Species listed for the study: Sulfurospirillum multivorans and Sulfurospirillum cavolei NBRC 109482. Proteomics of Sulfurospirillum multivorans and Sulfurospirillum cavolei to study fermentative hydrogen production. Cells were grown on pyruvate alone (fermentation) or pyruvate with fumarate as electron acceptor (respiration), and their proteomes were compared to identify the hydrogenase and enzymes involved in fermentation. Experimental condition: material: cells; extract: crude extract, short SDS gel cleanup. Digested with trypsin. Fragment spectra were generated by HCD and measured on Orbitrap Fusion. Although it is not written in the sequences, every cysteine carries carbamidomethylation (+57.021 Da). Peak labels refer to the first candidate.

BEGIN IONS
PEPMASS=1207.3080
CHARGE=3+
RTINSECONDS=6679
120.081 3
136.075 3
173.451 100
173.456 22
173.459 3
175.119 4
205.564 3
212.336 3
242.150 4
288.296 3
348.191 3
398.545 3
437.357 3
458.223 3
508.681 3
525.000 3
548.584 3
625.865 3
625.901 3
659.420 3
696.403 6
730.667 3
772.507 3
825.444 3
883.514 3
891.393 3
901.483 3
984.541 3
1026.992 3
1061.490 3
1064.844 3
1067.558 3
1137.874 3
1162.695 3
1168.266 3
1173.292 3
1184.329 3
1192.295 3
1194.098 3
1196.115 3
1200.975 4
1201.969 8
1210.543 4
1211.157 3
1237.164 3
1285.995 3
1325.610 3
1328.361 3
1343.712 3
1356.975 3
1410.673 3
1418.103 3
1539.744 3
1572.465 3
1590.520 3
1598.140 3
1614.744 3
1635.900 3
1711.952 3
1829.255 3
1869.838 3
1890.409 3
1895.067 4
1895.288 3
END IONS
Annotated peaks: 120.08: imm(F) | 136.08: imm(Y) | 175.12: y1 | 242.15: b2 | 659.42: y6 | 696.40: y13^2 | 772.51: y7 | 1162.70: y10 | 1200.98: prec-H2O^3
Best hit: LQEVTGRPFVTAGDLVEATQDTGAYVQISGVLKR selected as M+1
Conf.: 0.50
Could also be: LQEVTGRPFVTAGDLVEATQ[Deamidated]DTGAYVQISGVLKR, 0.05
The 1 Da shift has two readings: isotope or deamidation.
Neutral mass: 3618.902 Da (M+1 peak)